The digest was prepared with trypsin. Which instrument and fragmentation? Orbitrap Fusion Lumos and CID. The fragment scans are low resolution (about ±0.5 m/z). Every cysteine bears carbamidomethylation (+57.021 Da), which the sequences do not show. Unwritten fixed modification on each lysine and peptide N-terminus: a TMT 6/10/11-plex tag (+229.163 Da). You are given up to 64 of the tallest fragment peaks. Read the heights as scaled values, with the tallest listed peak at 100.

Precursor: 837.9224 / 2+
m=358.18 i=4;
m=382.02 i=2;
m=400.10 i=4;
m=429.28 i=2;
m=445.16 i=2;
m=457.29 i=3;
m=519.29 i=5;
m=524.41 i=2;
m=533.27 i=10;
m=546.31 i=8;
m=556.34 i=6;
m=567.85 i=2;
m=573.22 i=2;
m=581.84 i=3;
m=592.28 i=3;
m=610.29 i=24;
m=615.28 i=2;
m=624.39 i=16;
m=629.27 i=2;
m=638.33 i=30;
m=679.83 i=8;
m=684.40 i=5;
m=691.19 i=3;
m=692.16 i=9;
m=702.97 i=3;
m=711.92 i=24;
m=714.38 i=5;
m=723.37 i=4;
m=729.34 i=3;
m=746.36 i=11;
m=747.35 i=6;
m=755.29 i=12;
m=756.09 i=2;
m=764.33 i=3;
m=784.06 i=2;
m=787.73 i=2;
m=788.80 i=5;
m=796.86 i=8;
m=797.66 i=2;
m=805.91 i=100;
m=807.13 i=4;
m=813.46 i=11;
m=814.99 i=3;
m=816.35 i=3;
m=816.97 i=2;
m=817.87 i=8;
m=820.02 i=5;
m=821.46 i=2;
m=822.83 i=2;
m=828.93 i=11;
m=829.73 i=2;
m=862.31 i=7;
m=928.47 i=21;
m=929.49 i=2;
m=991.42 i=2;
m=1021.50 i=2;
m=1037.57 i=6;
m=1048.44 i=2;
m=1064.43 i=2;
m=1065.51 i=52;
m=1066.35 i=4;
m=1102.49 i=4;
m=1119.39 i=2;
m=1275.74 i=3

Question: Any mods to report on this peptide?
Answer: Yes: oxidation on M10.

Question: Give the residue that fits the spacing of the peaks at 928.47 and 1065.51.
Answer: Measured gap 137.04 versus residue mass 137.06: a match to histidine (H).

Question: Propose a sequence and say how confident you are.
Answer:
- NIVQEDHPIM[Oxidation]SF	99%

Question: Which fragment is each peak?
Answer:
* 400.10 = y3+
* 610.29 = y5+
* 862.31 = y7+
* 457.29 = b2+
* 556.34 = b3+
* 684.40 = b4+
* 813.46 = b5+
* 928.47 = b6+
* 1065.51 = b7+
* 533.27 = b7++
* 1275.74 = b9+
* 638.33 = b9++
* 711.92 = b10++
* 755.29 = b11++
* 592.28 = y5-H2O+
* 729.34 = y6-H2O+
* 1102.49 = y9-NH3+
* 1048.44 = b7-NH3+
* 746.36 = b11-H2O++
* 429.28 = a2+
* 1037.57 = a7+
* 828.93 = p-H2O++
* 929.49 = b6+ isotope
* 1066.35 = b7+ isotope

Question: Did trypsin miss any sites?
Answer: There are none.

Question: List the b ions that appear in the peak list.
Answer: b2, b3, b4, b5, b6, b7, b9, b10 and b11.

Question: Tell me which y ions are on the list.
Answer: y3, y5 and y7.

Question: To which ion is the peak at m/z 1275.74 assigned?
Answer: At m/z 1275.74: b9+, corresponding to the first 9 residues (NIVQEDHPI), charge 1+.